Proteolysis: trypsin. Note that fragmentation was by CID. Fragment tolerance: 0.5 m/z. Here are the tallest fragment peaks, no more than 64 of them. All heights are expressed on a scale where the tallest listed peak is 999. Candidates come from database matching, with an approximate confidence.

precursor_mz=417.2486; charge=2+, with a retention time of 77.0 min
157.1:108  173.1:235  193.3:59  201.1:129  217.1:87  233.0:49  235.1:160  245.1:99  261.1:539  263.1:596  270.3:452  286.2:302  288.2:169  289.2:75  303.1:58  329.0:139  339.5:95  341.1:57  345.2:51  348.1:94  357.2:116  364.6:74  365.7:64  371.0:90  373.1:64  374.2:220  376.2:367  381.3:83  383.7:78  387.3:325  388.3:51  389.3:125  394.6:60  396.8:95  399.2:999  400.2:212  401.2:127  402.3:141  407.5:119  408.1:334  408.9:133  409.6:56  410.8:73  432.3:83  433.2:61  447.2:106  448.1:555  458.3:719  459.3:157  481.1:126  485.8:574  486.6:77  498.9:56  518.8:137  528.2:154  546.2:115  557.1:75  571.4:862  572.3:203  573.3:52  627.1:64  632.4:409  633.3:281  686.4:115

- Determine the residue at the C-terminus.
  Arginine (R).

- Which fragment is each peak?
  - 157.1: y1-H2O+
- 235.1: a2+
- 245.1: b2-H2O+
- 263.1: b2+
- 270.3: y2-H2O+
- 286.2: y5++
- 288.2: y2+
- 376.2: b3+
- 387.3: y3+
- 388.3: y3+ iso1
- 408.1: precursor-H2O++
- 447.2: b4+
- 458.3: y4+
- 459.3: y4+ iso1
- 528.2: b5-H2O+
- 571.4: y5+
- 572.3: y5+ iso1
- 686.4: y6+

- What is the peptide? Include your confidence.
  FDIAVLR (98%)

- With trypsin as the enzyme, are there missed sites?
  Zero missed sites.